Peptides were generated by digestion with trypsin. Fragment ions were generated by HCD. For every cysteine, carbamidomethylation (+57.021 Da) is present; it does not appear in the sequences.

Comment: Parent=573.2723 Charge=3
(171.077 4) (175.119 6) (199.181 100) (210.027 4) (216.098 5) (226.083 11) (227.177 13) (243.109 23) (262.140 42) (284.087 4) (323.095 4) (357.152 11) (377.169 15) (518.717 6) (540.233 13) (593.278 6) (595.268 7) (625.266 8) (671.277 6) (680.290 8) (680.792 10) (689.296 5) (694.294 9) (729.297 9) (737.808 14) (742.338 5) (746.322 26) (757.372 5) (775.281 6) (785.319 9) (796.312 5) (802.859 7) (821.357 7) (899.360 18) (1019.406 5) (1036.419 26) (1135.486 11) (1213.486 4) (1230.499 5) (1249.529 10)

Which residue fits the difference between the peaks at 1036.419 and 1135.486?
The gap is 99.067, which matches valine (V), residue mass 99.068.

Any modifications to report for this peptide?
No, none to report.

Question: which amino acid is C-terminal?
Residue: lysine (K).

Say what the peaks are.
y2 = 262.140, y3 = 377.169, y4 = 540.233, y5 = 671.277, y6 = 785.319, y7 = 899.360, y8 = 1036.419, y8^2+ = 518.717, y9 = 1135.486, y10 = 1249.529, y10^2+ = 625.266, y11^2+ = 689.296, y12^2+ = 746.322, y13^2+ = 802.859, b2 = 227.177, y8-NH3 = 1019.406, y11-H2O^2+ = 680.290, y11-NH3^2+ = 680.792, y12-NH3^2+ = 737.808, a2 = 199.181, internal NQ = 243.109, internal NQN = 357.152

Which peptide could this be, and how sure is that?
LINQNVHNNMYDDK (prob. 99%)

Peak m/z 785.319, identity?
m/z 785.319 is identified as y6, representing the last 6 residues (NMYDDK), charge 1+.

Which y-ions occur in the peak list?
y2, y3, y4, y5, y6, y7, y8, y9, y10, y11, y12 and y13.